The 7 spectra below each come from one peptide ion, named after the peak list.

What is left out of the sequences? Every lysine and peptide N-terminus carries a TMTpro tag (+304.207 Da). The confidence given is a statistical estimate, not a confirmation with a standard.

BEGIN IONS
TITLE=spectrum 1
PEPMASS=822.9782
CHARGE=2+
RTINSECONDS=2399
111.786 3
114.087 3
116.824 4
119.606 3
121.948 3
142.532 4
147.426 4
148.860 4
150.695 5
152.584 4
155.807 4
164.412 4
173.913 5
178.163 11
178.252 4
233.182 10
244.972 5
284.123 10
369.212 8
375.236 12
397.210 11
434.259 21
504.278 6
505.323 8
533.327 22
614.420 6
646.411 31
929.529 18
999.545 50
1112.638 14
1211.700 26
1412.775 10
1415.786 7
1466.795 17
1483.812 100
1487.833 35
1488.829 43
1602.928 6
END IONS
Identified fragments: {"PGE internal": 284.123, "y3": 375.236, "LPGE internal": 397.210, "b1": 434.259, "y4": 504.278, "b2": 533.327, "b3": 646.411, "b6": 929.529, "y9": 999.545, "y10": 1112.638, "y11": 1211.700}
Assignment: EVLPGEIVEISR - 0.99
Elemental formula: C67[13C]7H126N16[15N]2O23
Explained intensity: 41%
Residues the ladder does not order: P4-E6, I7-V8, I10-R12

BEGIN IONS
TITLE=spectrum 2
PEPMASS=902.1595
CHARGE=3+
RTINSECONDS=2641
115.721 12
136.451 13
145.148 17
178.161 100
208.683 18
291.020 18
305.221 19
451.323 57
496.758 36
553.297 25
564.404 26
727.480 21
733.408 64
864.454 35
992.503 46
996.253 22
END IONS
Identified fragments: {"y1": 451.323, "y2": 564.404, "y3": 727.480, "b4": 733.408, "b5": 864.454, "b6": 992.503}
Assignment: ADLEMQIESLTEELAYLK - 0.90
Elemental formula: C108[13C]14H200N22[15N]4O39S
Explained intensity: 47%
Residues the ladder does not order: A1-E4, I7-A15

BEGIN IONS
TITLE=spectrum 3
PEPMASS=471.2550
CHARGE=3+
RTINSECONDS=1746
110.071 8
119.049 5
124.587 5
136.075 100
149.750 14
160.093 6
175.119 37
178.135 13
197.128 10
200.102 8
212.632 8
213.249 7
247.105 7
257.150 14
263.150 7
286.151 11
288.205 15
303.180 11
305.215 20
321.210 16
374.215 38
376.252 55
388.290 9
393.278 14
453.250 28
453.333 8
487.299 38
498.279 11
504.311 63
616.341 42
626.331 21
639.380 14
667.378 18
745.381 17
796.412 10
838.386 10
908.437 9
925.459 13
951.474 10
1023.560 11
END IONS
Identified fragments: {"imm(Y)": 136.075, "y1": 175.119, "AQ internal": 200.102, "y2-NH3": 286.151, "y2": 303.180, "cleaved tag": 305.215, "y3": 374.215, "b1": 376.252, "y4": 487.299, "b2": 504.311, "y5": 616.341, "a3": 639.380, "b3": 667.378, "y6": 745.381, "b4": 796.412, "b5": 925.459}
Assignment: AQYEEIAQR - 0.99
Elemental formula: C55[13C]7H99N15[15N]2O20
Explained intensity: 65%
Residues the ladder does not order: none

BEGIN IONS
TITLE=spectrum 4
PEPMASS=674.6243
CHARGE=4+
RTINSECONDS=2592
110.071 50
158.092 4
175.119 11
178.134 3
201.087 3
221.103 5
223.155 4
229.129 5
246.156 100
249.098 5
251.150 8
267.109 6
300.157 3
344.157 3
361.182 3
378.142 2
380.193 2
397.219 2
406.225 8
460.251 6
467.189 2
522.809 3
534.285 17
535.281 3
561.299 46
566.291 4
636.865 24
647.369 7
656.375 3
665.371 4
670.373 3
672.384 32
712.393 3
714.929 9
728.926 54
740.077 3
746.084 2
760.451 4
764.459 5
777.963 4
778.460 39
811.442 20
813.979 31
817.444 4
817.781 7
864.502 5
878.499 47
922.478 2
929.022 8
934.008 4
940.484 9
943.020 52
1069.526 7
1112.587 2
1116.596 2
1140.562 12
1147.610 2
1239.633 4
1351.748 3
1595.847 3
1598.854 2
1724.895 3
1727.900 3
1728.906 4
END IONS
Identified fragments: {"imm(H)": 110.071, "y1-NH3": 158.092, "y1": 175.119, "AE internal": 201.087, "HL-CO internal": 223.155, "y2-NH3": 229.129, "y2": 246.156, "EH-H2O internal": 249.098, "HL internal": 251.150, "EH internal": 267.109, "LDA internal": 300.157, "y3-NH3": 344.157, "y3": 361.182, "EHL internal": 380.193, "y7-H2O++": 397.219, "y7++": 406.225, "y4": 460.251, "AEEH internal": 467.189, "b6++": 522.809, "b2": 534.285, "y5": 561.299, "b8++": 636.865, "b3": 647.369, "y6-H2O": 656.375, "parent-NH3++++": 670.373, "b9++": 672.384, "b10++": 728.926, "b17+++": 746.084, "b4": 760.451, "b11++": 778.460, "y7": 811.442, "b12++": 813.979, "b19+++": 817.444, "b19+++ M+1": 817.781, "b13++": 878.499, "y8-H2O": 922.478, "b14-H2O++": 934.008, "y8": 940.484, "b14++": 943.020, "y9": 1069.526, "y10": 1140.562, "y11": 1239.633}
Assignment: NDLLQRLDALVAEEHLTVDAR - 0.99
Elemental formula: C110[13C]7H196N32[15N]2O38
Explained intensity: 89%
Residues the ladder does not order: N1-D2, Q5-R6, L7-D8, H15-L16

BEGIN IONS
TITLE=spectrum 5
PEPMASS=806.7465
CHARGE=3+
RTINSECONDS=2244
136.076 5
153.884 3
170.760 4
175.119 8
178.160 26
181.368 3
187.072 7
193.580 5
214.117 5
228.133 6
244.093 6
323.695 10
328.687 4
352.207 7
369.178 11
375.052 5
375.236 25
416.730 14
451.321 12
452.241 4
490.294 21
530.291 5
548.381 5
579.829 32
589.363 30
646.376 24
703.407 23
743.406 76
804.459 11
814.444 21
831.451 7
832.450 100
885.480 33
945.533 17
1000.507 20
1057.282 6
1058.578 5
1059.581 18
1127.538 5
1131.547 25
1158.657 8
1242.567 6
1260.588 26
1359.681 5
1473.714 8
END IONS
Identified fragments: {"y1": 175.119, "GE internal": 187.072, "NV internal": 214.117, "QV internal": 228.133, "GGE internal": 244.093, "PGVD internal": 369.178, "y3": 375.236, "b2": 490.294, "b3": 589.363, "b5": 703.407, "y7": 743.406, "a6": 804.459, "y8": 814.444, "b6": 832.450, "y9": 885.480, "b7": 945.533, "y10": 1000.507, "b8": 1059.581, "y11": 1131.547, "b9": 1158.657, "y12-H2O": 1242.567, "y12": 1260.588, "y14": 1473.714}
Assignment: GQVGGEINVEMDAAPGVDLSR - 0.99
Elemental formula: C95[13C]7H169N27[15N]2O36S
Explained intensity: 72%
Residues the ladder does not order: G1-Q2, P15-D18, L19-S20

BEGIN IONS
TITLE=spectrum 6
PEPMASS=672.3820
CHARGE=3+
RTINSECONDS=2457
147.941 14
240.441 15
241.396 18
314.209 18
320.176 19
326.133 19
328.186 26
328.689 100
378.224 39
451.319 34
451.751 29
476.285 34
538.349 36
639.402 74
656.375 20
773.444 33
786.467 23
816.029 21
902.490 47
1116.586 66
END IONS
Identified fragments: {"VEV internal": 328.186, "y1": 451.319, "b2": 476.285, "y2": 538.349, "y3": 639.402, "b4-H2O": 656.375, "b5": 773.444, "y4": 786.467, "b6": 902.490, "b8": 1116.586}
Assignment: GNPTVEVDLFTSK - 0.99
Elemental formula: C78[13C]14H149N17[15N]4O28
Explained intensity: 57%
Residues the ladder does not order: G1-N2, P3-V5, V7-D8

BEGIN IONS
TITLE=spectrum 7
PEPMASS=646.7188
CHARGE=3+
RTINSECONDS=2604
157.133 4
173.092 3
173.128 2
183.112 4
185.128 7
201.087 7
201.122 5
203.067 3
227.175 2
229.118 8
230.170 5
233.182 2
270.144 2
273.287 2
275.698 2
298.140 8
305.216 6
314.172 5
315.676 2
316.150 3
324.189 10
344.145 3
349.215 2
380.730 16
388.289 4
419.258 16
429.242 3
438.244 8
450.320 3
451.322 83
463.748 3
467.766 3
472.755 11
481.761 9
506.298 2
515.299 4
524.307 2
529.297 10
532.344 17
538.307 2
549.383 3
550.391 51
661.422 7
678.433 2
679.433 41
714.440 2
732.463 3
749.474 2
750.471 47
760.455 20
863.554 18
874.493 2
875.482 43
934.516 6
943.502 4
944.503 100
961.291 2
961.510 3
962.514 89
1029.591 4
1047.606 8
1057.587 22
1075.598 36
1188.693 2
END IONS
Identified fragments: {"IA-CO internal": 157.133, "AE-CO internal": 173.092, "SI-CO internal": 173.128, "SI-H2O internal": 183.112, "IA internal": 185.128, "AE internal": 201.087, "SI internal": 201.122, "DS internal": 203.067, "II internal": 227.175, "LD internal": 229.118, "y2++": 275.698, "LDS-H2O internal": 298.140, "cleaved tag": 305.216, "IAE internal": 314.172, "LDS internal": 316.150, "DLD internal": 344.145, "b1": 419.258, "y1": 451.322, "b2": 532.344, "y2": 550.391, "y3-H2O": 661.422, "y3": 679.433, "y4-H2O": 732.463, "y4": 750.471, "b4": 760.455, "y5": 863.554, "b5": 875.482, "a6": 934.516, "b6-H2O": 944.503, "b6": 962.514, "a7": 1047.606, "b7-H2O": 1057.587, "b7": 1075.598, "b8": 1188.693}
Assignment: NLDLDSIIAEVK - 0.99
Elemental formula: C74[13C]14H150N16[15N]4O27
Explained intensity: 84%
Residues the ladder does not order: D3-L4

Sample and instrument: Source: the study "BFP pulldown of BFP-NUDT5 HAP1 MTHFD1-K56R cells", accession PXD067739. Organism(s): Homo sapiens. BFP immunoprecipitation, FASP digestion, TMT labelling, pooling, high-pH fractionation into six fractions; nanoLC C18 30 min gradient on Orbitrap Fusion Lumos, DDA with HCD MS2 and a targeted inclusion list. Sample details: strain: HAP1; material: cells; genotype: MTHFD1 K56R; extract: BFP pulldown. Digest: trypsin. Setup: Orbitrap Fusion Lumos, HCD.